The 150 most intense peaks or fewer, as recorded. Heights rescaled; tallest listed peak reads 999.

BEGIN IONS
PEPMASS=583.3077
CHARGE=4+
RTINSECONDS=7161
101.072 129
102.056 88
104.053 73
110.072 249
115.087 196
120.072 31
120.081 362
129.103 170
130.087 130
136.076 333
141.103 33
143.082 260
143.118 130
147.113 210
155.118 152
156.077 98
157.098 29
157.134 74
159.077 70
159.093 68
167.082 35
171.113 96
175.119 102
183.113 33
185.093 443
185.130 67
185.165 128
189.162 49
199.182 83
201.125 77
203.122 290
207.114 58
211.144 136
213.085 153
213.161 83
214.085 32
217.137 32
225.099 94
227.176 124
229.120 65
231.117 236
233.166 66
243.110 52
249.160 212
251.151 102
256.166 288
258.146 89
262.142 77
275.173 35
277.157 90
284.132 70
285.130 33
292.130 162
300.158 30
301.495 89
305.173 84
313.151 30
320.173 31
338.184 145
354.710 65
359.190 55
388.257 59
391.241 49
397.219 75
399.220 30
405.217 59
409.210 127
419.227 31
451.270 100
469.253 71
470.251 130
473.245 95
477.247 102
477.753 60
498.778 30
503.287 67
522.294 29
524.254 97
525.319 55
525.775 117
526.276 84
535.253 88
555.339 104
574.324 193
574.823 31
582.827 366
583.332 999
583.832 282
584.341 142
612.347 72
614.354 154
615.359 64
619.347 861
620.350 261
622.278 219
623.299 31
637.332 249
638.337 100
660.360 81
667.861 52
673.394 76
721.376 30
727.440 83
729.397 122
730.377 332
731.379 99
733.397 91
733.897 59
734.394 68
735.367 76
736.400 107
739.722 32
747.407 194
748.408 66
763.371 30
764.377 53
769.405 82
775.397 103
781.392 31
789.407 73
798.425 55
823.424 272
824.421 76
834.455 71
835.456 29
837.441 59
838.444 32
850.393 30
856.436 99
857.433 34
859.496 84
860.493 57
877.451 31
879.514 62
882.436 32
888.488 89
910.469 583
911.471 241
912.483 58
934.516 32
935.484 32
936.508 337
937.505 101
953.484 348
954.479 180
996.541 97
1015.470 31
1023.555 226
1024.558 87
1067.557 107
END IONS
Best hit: ISHLE[Carbamidomethyl]VENQNLHSVVADLQK [0.85]
Chemical formula: C100H164N30O34
Error: -0.4 ppm
Explained intensity: 17%
Bond coverage: 16 of 19
From protein: Elongation factor 1-delta (EEF1D, A0A8V0Y744)
Residues: 539-558
Measured neutral mass: 2329.202 Da
Peak annotations:
- 101.072: imm Q
- 102.056: imm E
- 110.072: imm H
- 129.103: y1-H2O
- 130.087: y1-NH3
- 147.113: y1
- 183.113: b2-H2O
- 201.125: b2
- 217.137: b4-H2O(2+)
- 258.146: y2-NH3
- 275.173: y2
- 320.173: b3-H2O
- 338.184: b3
- 388.257: y3
- 451.270: b4
- 498.778: y9(2+)
- 503.287: y4
- 574.324: y5
- 612.347: y11(2+)
- 637.332: b5
- 638.337: b5 M+1
- 667.861: y12-NH3(2+)
- 673.394: y6
- 733.397: y13(2+)
- 733.897: y13(2+) M+1
- 734.394: y13(2+) M+2
- 736.400: b6
- 739.722: y19(3+)
- 789.407: y14-NH3(2+)
- 859.496: y8
- 860.493: y8 M+1
- 996.541: y9

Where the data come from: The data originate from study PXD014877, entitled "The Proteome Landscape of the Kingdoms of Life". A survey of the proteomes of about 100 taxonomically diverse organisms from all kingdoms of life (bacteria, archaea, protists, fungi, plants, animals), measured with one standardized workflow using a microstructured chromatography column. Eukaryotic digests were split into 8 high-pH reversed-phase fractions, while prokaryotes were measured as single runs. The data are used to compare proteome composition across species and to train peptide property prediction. Conditions of this sample: organism: Gallus gallus; fraction: high-pH fraction 7. Digestion of the proteins employed trypsin. Instrument: Q Exactive; fragmentation: HCD.